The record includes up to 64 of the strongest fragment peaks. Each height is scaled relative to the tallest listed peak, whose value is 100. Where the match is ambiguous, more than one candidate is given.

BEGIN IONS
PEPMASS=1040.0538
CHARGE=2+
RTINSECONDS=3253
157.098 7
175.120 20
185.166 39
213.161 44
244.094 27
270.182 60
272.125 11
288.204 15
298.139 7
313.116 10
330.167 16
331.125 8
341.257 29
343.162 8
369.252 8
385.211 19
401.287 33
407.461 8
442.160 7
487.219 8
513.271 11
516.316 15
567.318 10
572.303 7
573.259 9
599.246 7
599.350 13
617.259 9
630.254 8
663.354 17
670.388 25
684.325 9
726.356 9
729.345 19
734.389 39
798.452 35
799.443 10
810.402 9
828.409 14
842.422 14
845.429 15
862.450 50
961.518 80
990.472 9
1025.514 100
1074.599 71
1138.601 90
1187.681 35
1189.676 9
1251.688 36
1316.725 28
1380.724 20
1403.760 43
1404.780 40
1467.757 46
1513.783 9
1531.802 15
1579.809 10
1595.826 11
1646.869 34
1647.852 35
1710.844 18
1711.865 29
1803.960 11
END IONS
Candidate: VLGVDQSEILYQAM(+15.99)DIIR [high]
Modifications: oxidation on M14
Formula: C91H151N23O30S
Intensity explained: 77%
Cleavages seen: 16 of 17
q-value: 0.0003
Precursor neutral mass: 2078.093 Da
Order not shown by the fragments: V1-L2
Assignments: 157.098 -> int(GV); 175.120 -> y(1); 185.166 -> a(2); 213.161 -> b(2); 244.094 -> int(DQ); 270.182 -> b(3); 272.125 -> int(GVD); 288.204 -> y(2); 313.116 -> int(DQS-H2O); 330.167 -> int(SEI); 331.125 -> int(DQS); 341.257 -> a(4); 343.162 -> int(VDQ); 369.252 -> b(4); 385.211 -> int(LGVD); 401.287 -> y(3); 516.316 -> y(4); 599.350 -> y(5)-CH4SO; 663.354 -> y(5); 670.388 -> y(6)-CH4SO; 734.389 -> y(6); 798.452 -> y(7)-CH4SO; 810.402 -> b(8)-H2O; 828.409 -> b(8); 845.429 -> y(7)-NH3; 862.450 -> y(7); 961.518 -> y(8)-CH4SO; 1025.514 -> y(8); 1074.599 -> y(9)-CH4SO; 1138.601 -> y(9); 1187.681 -> y(10)-CH4SO; 1251.688 -> y(10); 1316.725 -> y(11)-CH4SO; 1380.724 -> y(11); 1403.760 -> y(12)-CH4SO; 1467.757 -> y(12); 1595.826 -> y(13); 1710.844 -> y(14)

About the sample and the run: Proteolytic enzyme: trypsin. Run on Q Exactive.